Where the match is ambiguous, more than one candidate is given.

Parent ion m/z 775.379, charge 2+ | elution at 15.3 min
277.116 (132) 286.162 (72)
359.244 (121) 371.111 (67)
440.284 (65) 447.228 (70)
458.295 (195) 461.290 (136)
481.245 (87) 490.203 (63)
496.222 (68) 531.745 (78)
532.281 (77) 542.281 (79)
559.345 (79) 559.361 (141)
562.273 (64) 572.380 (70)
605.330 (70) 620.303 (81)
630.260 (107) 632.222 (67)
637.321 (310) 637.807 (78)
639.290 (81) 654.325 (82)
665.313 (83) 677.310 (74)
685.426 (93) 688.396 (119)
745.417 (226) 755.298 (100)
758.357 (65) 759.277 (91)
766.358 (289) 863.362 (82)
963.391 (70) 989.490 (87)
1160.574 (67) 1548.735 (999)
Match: EFIGNDEGEVTAIR
Posterior probability: 99%
Modifications: none | Formula: C66H104N18O25 | Protein: Glutamate synthase [NADH] (GLT1, Q12680) | Position in protein: 2000-2013 | Protein's organism: Saccharomyces cerevisiae | Observed mass: 1548.743 Da
What each peak is:
b2+: 277.116
y3+: 359.244
b4+: 447.228
y5+: 559.361
y12++: 637.321
y6+: 688.396
y7+: 745.417
prec-H2O++: 766.358
y9+: 989.490
y11+: 1160.574

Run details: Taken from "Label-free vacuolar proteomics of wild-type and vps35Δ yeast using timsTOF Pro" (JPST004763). The sample was obtained from Saccharomyces cerevisiae. The sample: strain: BY4741; material: isolated vacuoles; genotype: wild type; time: stationary phase. Digest: trypsin. MS instrument: timsTOF Pro.